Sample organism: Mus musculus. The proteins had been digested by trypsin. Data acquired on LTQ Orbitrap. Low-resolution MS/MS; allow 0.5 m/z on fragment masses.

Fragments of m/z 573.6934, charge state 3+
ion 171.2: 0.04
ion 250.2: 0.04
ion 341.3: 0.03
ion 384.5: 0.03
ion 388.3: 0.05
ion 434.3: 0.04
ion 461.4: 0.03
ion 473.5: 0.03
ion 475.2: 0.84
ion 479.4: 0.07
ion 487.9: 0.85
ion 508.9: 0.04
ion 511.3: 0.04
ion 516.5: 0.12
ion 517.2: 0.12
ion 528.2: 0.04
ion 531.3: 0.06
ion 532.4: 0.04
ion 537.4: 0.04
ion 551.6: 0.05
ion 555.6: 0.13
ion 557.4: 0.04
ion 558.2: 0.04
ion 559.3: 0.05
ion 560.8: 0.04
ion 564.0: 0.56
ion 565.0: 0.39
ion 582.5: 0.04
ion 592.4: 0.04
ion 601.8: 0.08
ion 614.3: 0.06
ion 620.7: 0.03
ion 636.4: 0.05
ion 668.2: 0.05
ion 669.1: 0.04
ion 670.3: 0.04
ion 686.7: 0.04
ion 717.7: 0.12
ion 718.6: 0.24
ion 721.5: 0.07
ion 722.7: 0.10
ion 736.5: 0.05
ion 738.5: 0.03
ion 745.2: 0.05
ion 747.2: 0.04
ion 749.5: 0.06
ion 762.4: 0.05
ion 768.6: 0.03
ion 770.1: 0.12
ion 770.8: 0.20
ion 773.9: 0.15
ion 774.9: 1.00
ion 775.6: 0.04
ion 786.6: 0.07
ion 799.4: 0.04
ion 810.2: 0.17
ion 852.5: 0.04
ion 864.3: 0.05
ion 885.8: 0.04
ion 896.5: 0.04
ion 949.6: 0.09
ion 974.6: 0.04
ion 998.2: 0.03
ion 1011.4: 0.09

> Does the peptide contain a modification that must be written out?
Yes, the following: a heavy SILAC label on K5 and a heavy SILAC label on K16.

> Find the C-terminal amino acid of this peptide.
Lysine (K).

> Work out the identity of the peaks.
479.4 (y4) | 592.4 (y5) | 721.5 (y6) | 852.5 (y7) | 949.6 (y8) | 475.2 (y8²⁺) | 774.9 (y14²⁺) | 171.2 (b2) | 770.8 (b8) | 434.3 (b9²⁺) | 564.0 (b11²⁺) | 461.4 (y4-H2O) | 555.6 (b11-H2O²⁺) | 517.2 (y14³⁺ or b5)

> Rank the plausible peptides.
{"VAIVK(+6.02)PGVPMEIVLNK(+6.02)": "firm"}

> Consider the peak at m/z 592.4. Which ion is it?
It is y5 at m/z 592.4: the last 5 residues (IVLNK), charge 1+.